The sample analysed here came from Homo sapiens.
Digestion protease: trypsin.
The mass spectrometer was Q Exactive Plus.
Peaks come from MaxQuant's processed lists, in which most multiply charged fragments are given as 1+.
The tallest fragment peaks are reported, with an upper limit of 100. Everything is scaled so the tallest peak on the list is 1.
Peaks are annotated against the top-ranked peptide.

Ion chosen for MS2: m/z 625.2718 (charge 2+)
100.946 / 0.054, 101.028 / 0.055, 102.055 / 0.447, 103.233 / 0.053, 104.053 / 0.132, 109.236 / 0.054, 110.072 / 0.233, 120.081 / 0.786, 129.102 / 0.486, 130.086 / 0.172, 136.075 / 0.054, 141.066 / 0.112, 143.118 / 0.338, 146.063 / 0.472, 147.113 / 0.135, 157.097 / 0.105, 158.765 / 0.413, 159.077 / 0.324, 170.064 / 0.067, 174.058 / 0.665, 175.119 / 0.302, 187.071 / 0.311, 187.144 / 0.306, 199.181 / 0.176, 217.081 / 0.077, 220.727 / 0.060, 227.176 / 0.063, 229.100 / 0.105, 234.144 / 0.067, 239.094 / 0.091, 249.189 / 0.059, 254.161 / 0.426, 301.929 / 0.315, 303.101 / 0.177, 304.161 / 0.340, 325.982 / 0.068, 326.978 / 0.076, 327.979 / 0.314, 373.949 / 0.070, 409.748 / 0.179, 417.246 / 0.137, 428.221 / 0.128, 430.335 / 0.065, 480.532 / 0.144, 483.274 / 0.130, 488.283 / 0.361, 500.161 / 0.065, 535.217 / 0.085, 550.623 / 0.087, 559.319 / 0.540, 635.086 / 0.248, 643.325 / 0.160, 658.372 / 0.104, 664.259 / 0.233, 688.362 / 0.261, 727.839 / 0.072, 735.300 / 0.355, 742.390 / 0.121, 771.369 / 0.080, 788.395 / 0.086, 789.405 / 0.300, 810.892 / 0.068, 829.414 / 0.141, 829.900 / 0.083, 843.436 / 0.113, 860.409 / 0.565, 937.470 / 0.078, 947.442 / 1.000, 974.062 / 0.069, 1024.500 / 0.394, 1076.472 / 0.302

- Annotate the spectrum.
  175.119 = y1+; 304.161 = y2+; 417.246 = y3+; 488.283 = y4+; 559.319 = y5+; 688.362 = y6+; 860.409 = y8+; 947.442 = y9+; 174.058 = b1+; 303.101 = b2+; 146.063 = a1+; 102.055 = Imm-E; 104.053 = Imm-M

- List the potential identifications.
  [Acetyl]-MESGDEAAIER
Confidence in the match: 99%

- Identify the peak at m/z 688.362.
  That peak, m/z 688.362, is y6+: the last 6 residues (EAAIER), charge 1+.

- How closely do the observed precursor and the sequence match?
  Error -0.1 ppm vs. calculated m/z 625.2719.

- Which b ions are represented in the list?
  b1 and b2.